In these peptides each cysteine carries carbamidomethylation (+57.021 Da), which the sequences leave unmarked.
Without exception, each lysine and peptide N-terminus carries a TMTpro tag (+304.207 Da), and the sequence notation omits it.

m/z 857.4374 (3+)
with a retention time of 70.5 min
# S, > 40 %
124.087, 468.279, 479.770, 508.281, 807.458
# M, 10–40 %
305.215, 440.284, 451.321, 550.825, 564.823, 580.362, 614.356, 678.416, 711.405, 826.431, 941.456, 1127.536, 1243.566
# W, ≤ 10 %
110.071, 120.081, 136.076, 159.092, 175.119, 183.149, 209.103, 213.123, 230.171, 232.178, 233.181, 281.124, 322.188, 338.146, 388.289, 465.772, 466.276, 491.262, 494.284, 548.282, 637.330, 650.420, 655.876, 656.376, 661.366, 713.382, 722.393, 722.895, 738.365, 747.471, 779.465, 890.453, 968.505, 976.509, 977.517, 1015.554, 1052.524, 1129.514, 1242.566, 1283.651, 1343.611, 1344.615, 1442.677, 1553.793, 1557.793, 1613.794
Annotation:
451.321 y1+
580.362 y2+
711.405 y3+
826.431 y4+
941.456 y5+
1127.536 y6+
1242.566 y7+
1343.611 y8+
468.279 b1+
678.416 b3+
807.458 b4+
614.356 b8++
722.393 b10++
655.876 b9-H2O++
713.382 b10-H2O++
440.284 a1+
650.420 a3+
779.465 a4+
110.071 imm. H
136.076 imm. Y
159.092 imm. W
305.215 whole tag
722.895 b10++ M+1
1243.566 y7+ M+1
1344.615 y8+ M+1
What it could be:
- YPIEHGIITN[Deamidated]WDDMEK [fairly high]
Modifications: deamidation on N10; Error: -4.5 ppm; Share of listed intensity explained: 43%; Backbone bonds with an ion: 11 of 15; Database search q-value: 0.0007; Observed mass: 2569.290 Da; Order not shown by the fragments: P2-I3, H5-I8

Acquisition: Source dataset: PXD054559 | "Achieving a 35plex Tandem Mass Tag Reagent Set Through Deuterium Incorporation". Sample source (organism): Homo sapiens. Sample conditions: material: cells. The enzyme used for digestion was trypsin. Acquired with HCD fragmentation.